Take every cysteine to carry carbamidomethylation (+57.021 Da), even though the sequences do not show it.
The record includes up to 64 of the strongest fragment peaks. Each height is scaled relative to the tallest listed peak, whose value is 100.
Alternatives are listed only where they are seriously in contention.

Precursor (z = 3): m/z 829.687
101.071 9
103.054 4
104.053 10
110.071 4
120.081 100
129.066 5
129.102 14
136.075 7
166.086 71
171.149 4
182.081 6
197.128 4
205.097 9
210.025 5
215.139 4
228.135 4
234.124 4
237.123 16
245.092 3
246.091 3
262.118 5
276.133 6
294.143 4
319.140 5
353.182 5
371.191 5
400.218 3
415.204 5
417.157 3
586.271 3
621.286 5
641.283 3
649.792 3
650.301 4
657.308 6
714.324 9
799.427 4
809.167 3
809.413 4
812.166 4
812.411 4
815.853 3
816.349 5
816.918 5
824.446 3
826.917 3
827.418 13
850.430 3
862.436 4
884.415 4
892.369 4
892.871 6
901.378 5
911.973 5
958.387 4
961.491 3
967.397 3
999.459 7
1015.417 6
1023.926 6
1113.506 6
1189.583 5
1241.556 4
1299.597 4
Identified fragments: y1 +F (166.086), y2 +A (237.123), y3 +G (294.143), b4 (415.204), b7 +GGG (586.271), b8 +A (657.308), b9 +G (714.324), b10 +L (827.418), b12 +GN(+0.98) (999.459), b13 +N (1113.506), b14 +Q (1241.556), b14^2+ (621.286), b15^2+ +G (649.792), b18^2+ +SNM (815.853), b21^2+ +GGG (901.378), b23^2+ +MN (1023.926), y3-H2O (276.133), b10-H2O (809.413), b15-NH3^2+ (641.283), b21-H2O^2+ (892.369), b21-NH3^2+ (892.871), b22-NH3^2+ (958.387), b23-NH3^2+ (1015.417), int. GA (129.066), int. FG (205.097), int. GLG (228.135), int. NF-CO (234.124), int. NM (246.091), int. NF (262.118), int. NFG (319.140), Imm-Q (101.071), Imm-M (104.053), Imm-F (120.081), b18^2+ isotope (816.349)
Proposed peptides: {"GNSRGGGAGLGN(+0.98)NQGSNMGGGMNFGAF": 0.90}
PTMs: deamidation on N12
Chemical formula: C99H151N35O37S2
Share of listed intensity explained: 73%
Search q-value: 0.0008
Source protein: TAR DNA-binding protein 43 (TARDBP, Q13148)
Residues: 290-316
Neutral mass: 2486.039 Da

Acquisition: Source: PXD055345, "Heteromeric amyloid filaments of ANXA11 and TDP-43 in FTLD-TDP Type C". The biological source of the sample is Homo sapiens. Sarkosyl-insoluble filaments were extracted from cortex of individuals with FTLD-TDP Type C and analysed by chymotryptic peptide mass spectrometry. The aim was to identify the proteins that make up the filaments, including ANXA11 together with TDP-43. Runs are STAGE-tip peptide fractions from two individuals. Experimental condition: material: prefrontal cortex, sarkosyl-insoluble filament extract; clinical group: FTLD-TDP type C; extract: sarkosyl-insoluble, chymotrypsin digest; fraction: 4. Protease: chymotrypsin. For these measurements the instrument was Q Exactive Plus and fragmentation was done by HCD.